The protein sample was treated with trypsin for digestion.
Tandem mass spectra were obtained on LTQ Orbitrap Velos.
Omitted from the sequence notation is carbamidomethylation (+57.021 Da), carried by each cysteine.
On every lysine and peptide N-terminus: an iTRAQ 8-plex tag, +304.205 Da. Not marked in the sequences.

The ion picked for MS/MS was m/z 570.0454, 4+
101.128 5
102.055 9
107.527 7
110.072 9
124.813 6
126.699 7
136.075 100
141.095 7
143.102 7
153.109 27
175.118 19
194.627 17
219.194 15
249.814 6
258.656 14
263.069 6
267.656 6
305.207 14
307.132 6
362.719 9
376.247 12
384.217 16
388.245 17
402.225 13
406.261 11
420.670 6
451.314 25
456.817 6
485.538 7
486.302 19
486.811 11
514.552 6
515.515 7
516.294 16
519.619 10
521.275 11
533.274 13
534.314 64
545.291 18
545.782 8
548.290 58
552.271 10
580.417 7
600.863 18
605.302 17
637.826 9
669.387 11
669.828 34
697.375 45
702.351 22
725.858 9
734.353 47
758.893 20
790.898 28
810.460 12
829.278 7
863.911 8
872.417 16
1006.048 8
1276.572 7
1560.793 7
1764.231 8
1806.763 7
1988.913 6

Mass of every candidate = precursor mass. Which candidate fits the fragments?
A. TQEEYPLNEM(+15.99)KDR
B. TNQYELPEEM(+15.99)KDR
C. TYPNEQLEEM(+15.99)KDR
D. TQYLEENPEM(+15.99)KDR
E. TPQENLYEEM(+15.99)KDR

It's D: TQYLEENPEM(+15.99)KDR.

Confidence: 99%
Peak labels: imm. E = 102.055 | imm. Y = 136.075 | y1 = 175.118 | b1 = 406.261 | b2 = 534.314 | y6(2+) = 548.290 | y7(2+) = 605.302 | y8-CH4SO(2+) = 637.826 | a3 = 669.387 | y8(2+) = 669.828 | b3 = 697.375 | y9-CH4SO(2+) = 702.351 | y9(2+) = 734.353 | y10-CH4SO(2+) = 758.893 | y10(2+) = 790.898 | b4 = 810.460 | y11-NH3(2+) = 863.911 | y11(2+) = 872.417